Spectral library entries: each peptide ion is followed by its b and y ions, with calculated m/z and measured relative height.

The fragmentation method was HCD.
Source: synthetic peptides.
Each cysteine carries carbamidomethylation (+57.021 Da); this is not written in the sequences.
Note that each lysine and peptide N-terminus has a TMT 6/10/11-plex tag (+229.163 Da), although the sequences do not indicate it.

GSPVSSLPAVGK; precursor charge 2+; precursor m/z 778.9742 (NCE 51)
<pre>
(374.224,1.00) <b(2)>
(287.192,0.66) <b(1)>
(657.377,0.37) <b(5)>
(570.345,0.36) <b(4)>
(433.297,0.34) <y(2)>
(744.409,0.21) <b(6)>
(376.276,0.16) <y(1)>
(532.366,0.14) <y(3)>
(700.456,0.14) <y(5)>
(471.276,0.09) <b(3)>
(603.403,0.07) <y(4)>
(857.493,0.04) <b(7)>
</pre>

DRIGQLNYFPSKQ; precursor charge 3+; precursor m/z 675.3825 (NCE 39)
<pre>
(513.798,1.00) <b(7)++>
(688.419,0.82) <y(4)>
(595.330,0.37) <b(8)++>
(344.713,0.30) <y(4)++>
(591.366,0.30) <y(3)>
(504.334,0.20) <y(2)>
(400.235,0.17) <b(5)++>
(1026.589,0.14) <b(7)>
(456.777,0.13) <b(6)++>
(668.864,0.11) <b(9)++>
(251.153,0.10) <b(2)++>
(336.206,0.09) <b(4)++>
(835.488,0.09) <y(5)>
(147.076,0.07) <y(1)>
(671.404,0.07) <b(4)>
(1189.653,0.05) <b(8)>
(418.247,0.04) <y(5)++>
(501.298,0.04) <b(2)>
(799.462,0.04) <b(5)>
(912.546,0.03) <b(6)>
(1336.721,0.03) <b(9)>
(840.475,0.02) <y(12)++>
(717.391,0.01) <b(10)++>
(760.907,0.01) <b(11)++>
(1112.594,0.01) <y(7)>
</pre>

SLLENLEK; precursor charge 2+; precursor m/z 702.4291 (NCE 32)
<pre>
(376.276,1.00) <y(1)>
(672.413,0.99) <b(4)>
(430.286,0.95) <b(2)>
(543.370,0.86) <b(3)>
(732.445,0.85) <y(4)>
(317.202,0.77) <b(1)>
(974.572,0.62) <y(6)>
(861.488,0.58) <y(5)>
(505.318,0.52) <y(2)>
(1028.583,0.47) <b(7)>
(618.402,0.42) <y(3)>
(786.456,0.41) <b(5)>
(899.540,0.34) <b(6)>
(1087.656,0.31) <y(7)>
</pre>

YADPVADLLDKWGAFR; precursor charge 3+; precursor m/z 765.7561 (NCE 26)
<pre>
(858.985,1.00) <y(13)++>
(579.298,0.75) <b(3)>
(497.295,0.67) <y(6)++>
(667.893,0.58) <y(9)++>
(961.483,0.27) <b(7)>
(1302.678,0.19) <b(10)>
(1061.075,0.12) <b(15)++>
(830.472,0.10) <b(11)++>
(952.022,0.10) <b(13)++>
(175.119,0.08) <y(1)>
(393.224,0.06) <y(3)>
(923.511,0.06) <b(12)++>
(464.271,0.04) <b(2)>
(636.325,0.04) <y(5)>
(916.499,0.04) <y(14)++>
(987.540,0.04) <b(14)++>
(450.246,0.02) <y(4)>
(725.406,0.02) <y(10)++>
(760.925,0.02) <y(11)++>
(775.419,0.02) <b(5)>
</pre>

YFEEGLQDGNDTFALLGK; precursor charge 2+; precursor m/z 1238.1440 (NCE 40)
<pre>
(433.297,1.00) <y(2)>
(393.234,0.92) <b(1)>
(855.409,0.80) <b(5)>
(546.381,0.72) <y(3)>
(669.345,0.70) <b(3)>
(798.387,0.56) <b(4)>
(376.276,0.45) <y(1)>
(540.302,0.45) <b(2)>
(968.493,0.45) <b(6)>
(1211.578,0.42) <b(8)>
(659.465,0.40) <y(4)>
(730.502,0.33) <y(5)>
(1096.551,0.27) <b(7)>
(978.619,0.26) <y(7)>
(1264.710,0.19) <y(10)>
(877.571,0.17) <y(6)>
(1497.670,0.15) <b(11)>
(1379.737,0.08) <y(11)>
(1093.646,0.07) <y(8)>
(1268.600,0.06) <b(9)>
(1382.643,0.05) <b(10)>
(1507.795,0.05) <y(12)>
(1598.717,0.03) <b(12)>
(1677.901,0.03) <y(14)>
(1745.786,0.03) <b(13)>
(1816.823,0.03) <b(14)>
</pre>

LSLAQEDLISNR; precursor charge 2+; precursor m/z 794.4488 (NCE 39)
<pre>
(602.362,1.00) <y(5)>
(986.536,0.80) <b(7)>
(430.286,0.50) <b(2)>
(343.254,0.47) <b(1)>
(1245.643,0.38) <y(11)>
(543.370,0.35) <b(3)>
(614.407,0.34) <b(4)>
(175.119,0.31) <y(1)>
(1045.527,0.26) <y(9)>
(1099.620,0.26) <b(8)>
(742.466,0.21) <b(5)>
(376.194,0.17) <y(3)>
(717.389,0.16) <y(6)>
(974.490,0.13) <y(8)>
(871.509,0.12) <b(6)>
(1158.611,0.12) <y(10)>
(489.278,0.10) <y(4)>
(846.432,0.06) <y(7)>
(1212.704,0.06) <b(9)>
(289.162,0.04) <y(2)>
</pre>

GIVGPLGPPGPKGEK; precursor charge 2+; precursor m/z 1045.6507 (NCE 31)
<pre>
(823.524,1.00) <b(7)>
(1267.777,0.89) <y(8)>
(499.344,0.80) <b(3)>
(766.502,0.53) <b(6)>
(1324.799,0.53) <y(9)>
(556.366,0.51) <b(4)>
(400.276,0.45) <b(2)>
(796.482,0.44) <y(12)++>
(767.971,0.42) <y(11)++>
(376.276,0.39) <y(1)>
(1591.957,0.38) <y(12)>
(1170.725,0.37) <y(7)>
(634.392,0.36) <y(8)++>
(846.016,0.31) <y(13)++>
(1534.936,0.24) <y(11)>
(858.016,0.22) <b(14)++>
(1074.651,0.20) <b(10)>
(1073.672,0.18) <y(6)>
(1691.026,0.16) <y(13)>
(662.903,0.15) <y(9)++>
(562.340,0.14) <y(3)>
(764.984,0.14) <b(12)++>
(1016.650,0.14) <y(5)>
(287.192,0.12) <b(1)>
(902.558,0.09) <y(14)++>
(653.418,0.07) <b(5)>
(920.577,0.07) <b(8)>
</pre>

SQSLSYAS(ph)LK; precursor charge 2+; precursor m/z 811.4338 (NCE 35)
<pre>
(376.276,1.00) <y(1)>
(645.377,0.44) <b(4)>
(317.202,0.43) <b(1)>
(532.293,0.43) <b(3)>
(732.409,0.38) <b(5)>
(489.360,0.34) <y(2)>
(445.261,0.31) <b(2)>
(895.472,0.27) <b(6)>
(966.509,0.17) <b(7)>
</pre>

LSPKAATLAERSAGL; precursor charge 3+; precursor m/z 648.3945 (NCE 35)
<pre>
(343.254,1.00) <b(1)>
(800.965,0.90) <y(14)++>
(430.286,0.81) <b(2)>
(757.449,0.81) <y(13)++>
(620.905,0.79) <b(8)++>
(656.424,0.71) <b(9)++>
(564.363,0.66) <b(7)++>
(513.839,0.58) <b(6)++>
(720.945,0.47) <b(10)++>
(442.802,0.44) <b(4)++>
(503.294,0.43) <y(5)>
(189.123,0.42) <y(2)>
(478.321,0.42) <b(5)++>
(703.373,0.23) <y(7)>
(917.505,0.21) <y(9)>
(816.457,0.19) <y(8)>
(988.542,0.18) <y(10)>
(1059.579,0.18) <y(11)>
(132.102,0.17) <y(1)>
(632.336,0.11) <y(6)>
(708.922,0.05) <y(12)++>
(260.160,0.04) <y(3)>
(347.193,0.03) <y(4)>
(878.030,0.03) <b(13)++>
(1513.890,0.02) <y(13)>
(527.339,0.01) <b(3)>
</pre>

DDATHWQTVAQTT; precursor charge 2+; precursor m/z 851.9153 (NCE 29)
<pre>
(542.256,1.00) <b(7)++>
(592.780,0.96) <b(8)++>
(677.833,0.75) <b(10)++>
(642.315,0.51) <b(9)++>
(769.368,0.47) <b(5)>
(478.227,0.36) <b(6)++>
(741.862,0.36) <b(11)++>
(632.309,0.20) <b(4)>
(955.447,0.15) <b(6)>
(460.224,0.13) <b(2)>
(792.386,0.11) <b(12)++>
(1083.506,0.11) <b(7)>
(221.113,0.05) <y(2)>
(349.172,0.05) <y(3)>
(531.261,0.05) <b(3)>
(1283.622,0.05) <b(9)>
(1354.659,0.05) <b(10)>
(120.066,0.04) <y(1)>
(345.197,0.04) <b(1)>
(1184.553,0.04) <b(8)>
(420.209,0.02) <y(4)>
</pre>

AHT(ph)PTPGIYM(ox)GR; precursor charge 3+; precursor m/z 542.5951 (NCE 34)
<pre>
(405.202,1.00) <y(7)++>
(809.397,0.80) <y(7)>
(438.266,0.47) <b(2)>
(310.144,0.28) <b(3)++>
(712.345,0.25) <y(6)>
(301.207,0.14) <b(1)>
(358.670,0.10) <b(4)++>
(542.239,0.09) <y(4)>
(655.323,0.08) <y(5)>
(175.119,0.06) <y(1)>
(219.637,0.06) <b(2)++>
(409.194,0.05) <b(5)++>
(486.231,0.04) <b(7)++>
(910.445,0.04) <y(8)>
(232.140,0.03) <y(2)>
(379.176,0.03) <y(3)>
(455.726,0.03) <y(8)++>
(1007.498,0.03) <y(9)>
(619.280,0.02) <b(3)>
(817.381,0.01) <b(5)>
</pre>

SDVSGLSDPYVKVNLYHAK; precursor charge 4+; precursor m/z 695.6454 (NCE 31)
<pre>
(597.362,1.00) <y(11)+++>
(990.494,0.75) <b(8)>
(447.313,0.34) <y(2)>
(584.372,0.31) <y(3)>
(675.351,0.28) <b(5)>
(895.540,0.28) <y(11)++>
(292.690,0.25) <y(3)++>
(376.276,0.22) <y(1)>
(1098.601,0.19) <b(16)++>
(875.467,0.16) <b(7)>
(747.435,0.12) <y(4)>
(960.528,0.12) <b(14)++>
(1017.070,0.12) <b(15)++>
(715.948,0.09) <y(8)++>
(778.423,0.09) <b(17)+++>
(788.435,0.09) <b(6)>
(374.221,0.06) <y(4)++>
(432.229,0.06) <b(2)>
(618.330,0.06) <b(4)>
(765.482,0.06) <y(9)++>
(847.014,0.06) <y(10)++>
(853.972,0.06) <b(12)++>
(903.506,0.06) <b(13)++>
(953.054,0.06) <y(12)++>
(974.562,0.06) <y(6)>
(996.570,0.06) <y(13)++>
(531.298,0.03) <b(3)>
(635.705,0.03) <y(12)+++>
(664.715,0.03) <y(13)+++>
(802.102,0.03) <b(18)+++>
(860.519,0.03) <y(5)>
</pre>

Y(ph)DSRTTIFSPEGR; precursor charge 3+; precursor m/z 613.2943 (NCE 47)
<pre>
(232.140,1.00) <y(2)>
(588.227,0.65) <b(2)>
(175.119,0.53) <y(1)>
(692.336,0.46) <y(6)>
(545.268,0.34) <y(5)>
(458.236,0.33) <y(4)>
(625.828,0.22) <y(11)++>
(473.200,0.21) <b(1)>
(805.420,0.16) <y(7)>
(906.468,0.12) <y(8)>
(1007.516,0.10) <y(9)>
(517.231,0.08) <b(6)++>
(647.308,0.08) <b(8)++>
(675.259,0.08) <b(3)>
(361.183,0.07) <y(3)>
(416.184,0.07) <b(4)++>
(573.773,0.07) <b(7)++>
(229.622,0.05) <y(4)++>
(466.707,0.03) <b(5)++>
(582.312,0.02) <y(10)++>
</pre>

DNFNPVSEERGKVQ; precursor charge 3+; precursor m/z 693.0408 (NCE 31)
<pre>
(473.288,1.00) <y(6)++>
(720.351,0.44) <b(4)>
(408.766,0.42) <y(5)++>
(345.197,0.30) <b(1)>
(679.385,0.25) <y(10)++>
(866.963,0.19) <y(13)++>
(660.424,0.16) <y(4)>
(459.240,0.15) <b(2)>
(606.308,0.15) <b(3)>
(709.349,0.10) <b(10)++>
(1132.547,0.09) <b(8)>
(736.407,0.08) <y(11)++>
(916.473,0.08) <b(6)>
(147.076,0.07) <y(1)>
(809.941,0.07) <y(12)++>
(581.325,0.06) <y(8)++>
(246.145,0.04) <y(2)>
(537.809,0.04) <y(7)++>
(1003.505,0.03) <b(7)>
(1261.590,0.03) <b(9)>
(737.860,0.02) <b(11)++>
(966.023,0.02) <b(13)++>
(1161.642,0.02) <y(8)>
(630.859,0.01) <y(9)++>
(1357.764,0.01) <y(10)>
</pre>